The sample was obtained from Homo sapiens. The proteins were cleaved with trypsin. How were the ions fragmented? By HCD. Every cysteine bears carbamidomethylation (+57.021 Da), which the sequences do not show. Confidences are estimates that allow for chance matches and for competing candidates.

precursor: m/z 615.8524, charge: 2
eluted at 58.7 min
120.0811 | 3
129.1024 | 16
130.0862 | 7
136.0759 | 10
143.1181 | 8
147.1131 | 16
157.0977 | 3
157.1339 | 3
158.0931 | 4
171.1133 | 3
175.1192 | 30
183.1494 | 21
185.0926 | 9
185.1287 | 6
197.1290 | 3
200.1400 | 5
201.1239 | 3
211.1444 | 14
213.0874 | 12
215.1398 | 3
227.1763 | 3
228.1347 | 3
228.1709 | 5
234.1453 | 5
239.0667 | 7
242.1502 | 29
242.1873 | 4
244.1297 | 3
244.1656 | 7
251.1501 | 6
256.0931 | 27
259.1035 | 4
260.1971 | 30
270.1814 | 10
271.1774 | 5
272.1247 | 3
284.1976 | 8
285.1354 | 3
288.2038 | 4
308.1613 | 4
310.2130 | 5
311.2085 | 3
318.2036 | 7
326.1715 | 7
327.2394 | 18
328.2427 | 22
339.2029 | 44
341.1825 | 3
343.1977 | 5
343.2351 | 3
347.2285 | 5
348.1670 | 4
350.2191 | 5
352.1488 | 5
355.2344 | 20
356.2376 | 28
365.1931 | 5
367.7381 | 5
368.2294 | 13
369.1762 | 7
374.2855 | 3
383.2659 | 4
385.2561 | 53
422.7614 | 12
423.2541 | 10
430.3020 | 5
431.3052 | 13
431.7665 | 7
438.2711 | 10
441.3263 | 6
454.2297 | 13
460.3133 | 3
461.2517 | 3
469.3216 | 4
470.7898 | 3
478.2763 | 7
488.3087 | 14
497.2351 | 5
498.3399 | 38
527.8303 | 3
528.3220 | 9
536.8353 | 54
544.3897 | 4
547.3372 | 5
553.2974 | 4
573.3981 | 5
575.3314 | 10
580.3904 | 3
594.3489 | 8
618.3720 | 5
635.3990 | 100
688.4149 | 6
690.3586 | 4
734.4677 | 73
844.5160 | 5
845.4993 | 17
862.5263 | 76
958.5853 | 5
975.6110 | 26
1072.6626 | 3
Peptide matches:
1. [Carbamyl]-DPLQVHLPLR (near certain)
Intensity explained: 64%
Observed mass: 1229.690 Da
Residues whose order the peaks leave open: none
Ion assignments: [(635.3990, "y5"), (862.5263, "y7"), (734.4677, "y6"), (536.8353, "y9(2+)"), (385.2561, "y3"), (339.2029, "int. PLQ"), (498.3399, "y4"), (175.1192, "y1"), (242.1502, "int. LQ"), (256.0931, "b2"), (975.6110, "y8"), (183.1494, "int. PL-CO"), (845.4993, "y7-NH3"), (211.1444, "int. PL"), (488.3087, "y8(2+)"), (368.2294, "y3-NH3"), (423.2541, "y7-NH3(2+)"), (438.2711, "int. PLQV"), (575.3314, "int. PLQVH"), (528.3220, "y9-NH3(2+)"), (431.7665, "y7(2+)"), (369.1762, "b3"), (318.2036, "y5(2+)"), (478.2763, "int. LQVH"), (251.1501, "int. HL"), (688.4149, "int. PLQVHL"), (365.1931, "int. QVH"), (497.2351, "b4"), (350.2191, "int. VHL"), (618.3720, "y5-NH3"), (367.7381, "y6(2+)"), (958.5853, "y8-NH3"), (271.1774, "y2-NH3"), (200.1400, "int. QV-CO"), (288.2038, "y2"), (158.0931, "y1-NH3"), (228.1347, "int. QV"), (1072.6626, "y9"), (341.1825, "a3")]